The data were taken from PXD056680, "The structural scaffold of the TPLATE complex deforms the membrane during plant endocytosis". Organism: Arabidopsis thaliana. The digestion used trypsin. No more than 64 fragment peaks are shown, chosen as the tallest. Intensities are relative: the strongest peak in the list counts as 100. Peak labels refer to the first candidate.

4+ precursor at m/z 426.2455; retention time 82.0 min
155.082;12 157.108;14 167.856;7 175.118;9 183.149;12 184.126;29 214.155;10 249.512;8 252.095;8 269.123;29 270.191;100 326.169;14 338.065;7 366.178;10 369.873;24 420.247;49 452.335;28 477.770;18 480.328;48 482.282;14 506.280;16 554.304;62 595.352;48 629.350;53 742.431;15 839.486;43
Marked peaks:
* 175.118 = y1
* 482.282 = y3
* 629.350 = y4
* 742.431 = y5
* 839.486 = y6
* 420.247 = y6(2+)
* 554.304 = y9(2+)
* 369.873 = y9(3+)
* 270.191 = b2
* 184.126 = b3(2+)
* 480.328 = b4
* 595.352 = b5
* 157.108 = y1-H2O
* 452.335 = a4
* 155.082 = PG internal
* 269.123 = PGN internal
* 326.169 = PLD internal
* 366.178 = PGNP internal
Call: RLPLDPGNPLFLH[+57.0215]R
Probability correct: 0.75